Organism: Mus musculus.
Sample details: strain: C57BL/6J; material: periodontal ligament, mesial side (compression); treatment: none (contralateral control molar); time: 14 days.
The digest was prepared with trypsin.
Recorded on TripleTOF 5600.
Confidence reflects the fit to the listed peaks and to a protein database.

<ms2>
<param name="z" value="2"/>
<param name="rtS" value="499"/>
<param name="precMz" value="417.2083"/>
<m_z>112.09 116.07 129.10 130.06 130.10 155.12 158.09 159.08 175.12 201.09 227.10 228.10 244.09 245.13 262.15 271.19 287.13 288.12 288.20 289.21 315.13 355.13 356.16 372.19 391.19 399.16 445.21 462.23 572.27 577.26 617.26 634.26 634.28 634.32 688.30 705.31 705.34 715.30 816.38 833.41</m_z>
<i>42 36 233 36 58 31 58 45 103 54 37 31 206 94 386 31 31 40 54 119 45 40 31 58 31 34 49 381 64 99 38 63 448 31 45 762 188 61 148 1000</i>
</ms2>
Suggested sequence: KAGDAESR
Assignment confidence: near certain, 99%
Competing matches: none in contention
PTMs: none
Molecular formula: C32H56N12O14
Matched intensity: 74%
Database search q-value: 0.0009
Taxon: Mus musculus
Measured neutral mass: 832.402 Da
Labelled peaks:
- p, 833.41
- y7, 705.31
- y6, 634.28
- y2, 262.15
- y4, 462.23
- internal AGD, 244.09
- y1, 175.12
- y5, 577.26
- y2-NH3, 245.13
- b6, 572.27
- b4, 372.19
- y1-NH3, 158.09
- internal AE, 201.09
- y4-NH3, 445.21
- internal AGDA, 315.13
- y7-NH3, 688.30
- imm(R-NH3), 112.09
- y6-NH3, 617.26
- y3, 391.19